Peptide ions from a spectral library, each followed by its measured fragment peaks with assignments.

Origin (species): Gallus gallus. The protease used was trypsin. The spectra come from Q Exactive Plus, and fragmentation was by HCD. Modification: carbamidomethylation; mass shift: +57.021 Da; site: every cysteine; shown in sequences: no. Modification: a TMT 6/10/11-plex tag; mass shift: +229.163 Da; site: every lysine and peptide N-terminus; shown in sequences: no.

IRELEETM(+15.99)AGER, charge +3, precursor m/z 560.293
    102.055 (7) <immonium E>
    112.087 (2) <immonium R-NH3>
    115.087 (2)
    116.070 (2)
    158.092 (3) <y1-NH3>
    175.119 (12) <y1>
    187.071 (1)
    230.170 (3) <tag ion>
    250.181 (2) <b2(2+)>
    300.705 (3)
    314.702 (3) <b3(2+)>
    343.256 (1) <b1>
    361.182 (2) <y3>
    421.768 (4)
    430.202 (2)
    432.219 (5) <y4>
    435.764 (7) <b5(2+)>
    457.286 (18)
    482.328 (2) <b2-NH3>
    486.291 (4)
    489.240 (10)
    500.287 (4) <b6(2+)>
    508.799 (4)
    515.256 (5) <y5-CH4SO>
    524.284 (3)
    527.818 (1)
    528.802 (2)
    532.956 (4)
    536.813 (7)
    538.625 (4)
    538.958 (100) <precursor-CH4SO(3+)>
    541.804 (1) <b7-H2O(2+)>
    550.810 (3) <b7(2+)>
    554.289 (2) <precursor-H2O(3+)>
    555.283 (4)
    573.259 (2)
    592.327 (5)
    611.370 (6) <b3-NH3>
    613.849 (2)
    616.304 (6) <y6-CH4SO>
    624.328 (2) <b8(2+)>
    627.847 (3)
    656.358 (5)
    688.355 (1) <b10(2+)>
    693.352 (1)
    706.878 (2)
    720.375 (1)
    720.875 (5)
    724.453 (3) <b4-NH3>
    728.869 (4)
    729.372 (8)
    729.873 (9)
    745.344 (4) <y7-CH4SO>
    752.879 (1) <b11(2+)>
    761.875 (1)
    853.498 (3) <b5-NH3>
    856.373 (1)
    874.392 (3) <y8-CH4SO>
    982.530 (1) <b6-NH3>
    1116.501 (1)
Reliability: confident

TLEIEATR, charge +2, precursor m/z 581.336
    102.055 (5) <immonium E>
    110.071 (28)
    112.087 (14) <immonium R-NH3>
    115.086 (6)
    116.071 (12)
    120.081 (5)
    136.075 (5)
    158.092 (23) <y1-NH3>
    175.119 (71) <y1>
    175.156 (4)
    188.159 (10)
    189.087 (5)
    202.118 (3)
    213.086 (15)
    230.114 (4) <y4-NH3(2+)>
    230.170 (74) <tag ion>
    245.123 (13)
    248.180 (10)
    262.150 (8)
    296.122 (3)
    314.133 (7)
    315.258 (4)
    319.173 (11)
    331.217 (21) <b1>
    343.252 (5)
    345.188 (8)
    346.172 (6)
    359.212 (46)
    363.198 (100)
    376.274 (19)
    444.301 (14) <b2>
    472.296 (65)
    475.340 (4)
    515.245 (4)
    532.825 (4)
    557.387 (9)
    558.260 (11)
    558.818 (8)
    559.256 (12)
    559.322 (14)
    571.823 (13)
    573.344 (8) <b3>
    575.278 (17)
    585.380 (51)
    586.294 (3)
    586.384 (58)
    589.327 (5) <y5>
    604.385 (5)
    686.427 (4) <b4>
    688.362 (8)
    797.458 (19) <b5-H2O>
    798.461 (48)
    801.439 (5)
    802.449 (20)
    815.470 (8) <b5>
    820.455 (4)
    899.509 (4)
    931.484 (11)
    985.505 (6)
    986.519 (9)
    988.519 (5)
    1002.527 (24)
    1003.527 (54)
    1006.553 (16)
Reliability: confident

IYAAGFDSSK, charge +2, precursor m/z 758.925
    101.071 (2)
    110.071 (7)
    120.081 (4) <immonium F>
    136.075 (4) <immonium Y>
    158.092 (3)
    159.092 (3)
    167.055 (2)
    173.149 (3)
    175.118 (9)
    175.156 (7)
    188.159 (7)
    229.167 (6)
    230.170 (100) <tag ion>
    248.180 (4)
    299.061 (5)
    301.207 (7)
    301.242 (3)
    315.259 (25) <a1>
    319.717 (3)
    326.183 (3)
    329.237 (7)
    343.253 (35) <b1>
    343.291 (2)
    344.210 (2)
    359.028 (3)
    376.275 (27) <y1>
    400.274 (8)
    425.235 (3)
    447.312 (3)
    463.305 (10) <y2>
    478.322 (3) <a2>
    482.246 (2)
    503.269 (2)
    505.313 (2)
    506.316 (22) <b2>
    513.361 (2)
    540.300 (2)
    549.354 (4) <a3>
    550.338 (35) <y3>
    572.321 (2)
    577.353 (19) <b3>
    626.442 (2)
    645.379 (3)
    647.385 (2)
    648.391 (15) <b4>
    665.367 (9) <y4>
    703.350 (2)
    705.424 (7)
    741.470 (3)
    749.909 (5) <precursor-H2O(2+)>
    770.385 (3)
    812.434 (4) <y5>
    852.475 (5) <b6>
    869.452 (15) <y6>
    940.495 (13) <y7>
    967.509 (16) <b7>
    1011.531 (10) <y8>
    1026.547 (2)
    1159.566 (4)
    1174.589 (28) <y9>
    1287.670 (6)
    1342.705 (3)
    1358.710 (21)
    1359.710 (28)
Reliability: confident

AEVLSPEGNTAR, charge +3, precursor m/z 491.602
    102.055 (2) <immonium E>
    110.071 (8)
    112.087 (3) <immonium R-NH3>
    116.071 (2)
    120.081 (2)
    136.075 (6)
    157.097 (7) <SP-CO internal>
    158.092 (5) <y1-NH3>
    167.081 (3) <SP-H2O internal>
    175.119 (19) <y1>
    185.092 (3) <SP internal>
    199.108 (21) <PE-CO internal>
    201.123 (3) <LS internal>
    227.102 (10) <PE internal>
    229.130 (4) <y2-NH3>
    230.170 (16) <tag ion>
    246.155 (6) <y2>
    248.181 (2)
    255.108 (2)
    273.211 (3) <a1>
    284.124 (3) <PEG internal>
    284.175 (2)
    301.207 (10) <b1>
    330.175 (3) <y3-NH3>
    347.202 (5) <y3>
    363.678 (3) <y7-H2O(2+)>
    364.175 (2) <y7-NH3(2+)>
    365.219 (4)
    366.138 (2)
    372.684 (30) <y7(2+)>
    376.275 (10)
    390.743 (9)
    398.165 (2) <PEGN internal>
    402.254 (10) <a2>
    429.249 (3)
    430.249 (76) <b2>
    444.219 (2) <y4-NH3>
    459.237 (3)
    461.247 (5) <y4>
    477.791 (2)
    481.204 (2)
    501.242 (3) <y5-NH3>
    501.321 (22) <a3>
    511.309 (2) <b3-H2O>
    518.267 (58) <y5>
    528.319 (6)
    529.317 (100) <b3>
    567.347 (2)
    578.367 (2)
    614.402 (6) <a4>
    629.298 (10) <y6-H2O>
    630.289 (4) <y6-NH3>
    642.401 (50) <b4>
    647.310 (51) <y6>
    699.425 (2)
    701.441 (6) <a5>
    708.338 (3)
    711.422 (9) <b5-H2O>
    726.356 (4) <y7-H2O>
    727.336 (4) <y7-NH3>
    729.432 (20) <b5>
    731.378 (2)
    744.362 (57) <y7>
    831.395 (14) <y8>
Reliability: confident